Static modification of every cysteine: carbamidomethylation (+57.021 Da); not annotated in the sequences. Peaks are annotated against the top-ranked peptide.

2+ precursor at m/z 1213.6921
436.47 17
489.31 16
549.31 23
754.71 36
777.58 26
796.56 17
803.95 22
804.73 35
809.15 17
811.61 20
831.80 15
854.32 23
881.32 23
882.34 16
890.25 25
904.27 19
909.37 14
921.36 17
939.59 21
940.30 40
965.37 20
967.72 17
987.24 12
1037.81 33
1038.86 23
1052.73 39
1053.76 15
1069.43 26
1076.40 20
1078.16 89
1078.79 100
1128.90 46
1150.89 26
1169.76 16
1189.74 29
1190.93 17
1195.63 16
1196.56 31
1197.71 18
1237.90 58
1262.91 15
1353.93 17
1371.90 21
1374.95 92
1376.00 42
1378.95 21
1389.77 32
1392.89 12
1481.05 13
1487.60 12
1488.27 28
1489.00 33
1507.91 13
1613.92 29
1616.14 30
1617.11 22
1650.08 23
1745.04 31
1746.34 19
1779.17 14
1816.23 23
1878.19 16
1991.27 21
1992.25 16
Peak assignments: 436.47 y4, 777.58 y7, 811.61 b8, 890.25 b16 2+, 939.59 b9, 965.37 y17 2+, 1037.81 y9, 1038.86 y9 13C, 1052.73 b10, 1053.76 b10 13C, 1069.43 y19-H2O 2+, 1078.16 y19 2+, 1128.90 y20 2+, 1150.89 y10, 1189.74 b11, 1190.93 b11 13C, 1237.90 y11, 1371.90 b13-H2O, 1374.95 y12, 1376.00 y12 13C, 1389.77 b13, 1616.14 y14, 1617.11 y14 13C, 1650.08 b15, 1745.04 y15, 1779.17 b16, 1816.23 y16, 1878.19 b17, 1991.27 b18, 1992.25 b18 13C
Top hit: AVTPELAEQLHSIFLEVIIAPK(+8) (confident, 99%)
Monoisotopic mass: 2425.3712 Da
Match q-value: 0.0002
Source protein: Bifunctional purine biosynthesis protein PurH (purH, A6QFT1)
Residues: 293-314
Organism: Staphylococcus aureus
Precursor neutral mass: 2425.370 Da
Order not shown by the fragments: A1-V2, P4-E5, F14-L15, I19-K22

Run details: This sample is of Staphylococcus aureus subsp. aureus str. Newman origin. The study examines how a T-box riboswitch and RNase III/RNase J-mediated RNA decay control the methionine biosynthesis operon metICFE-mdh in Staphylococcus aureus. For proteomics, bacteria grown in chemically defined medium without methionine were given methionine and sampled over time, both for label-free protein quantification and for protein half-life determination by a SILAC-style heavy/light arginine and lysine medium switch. Protein cleavage by trypsin. MS2 resolution: low (0.5 m/z tolerance).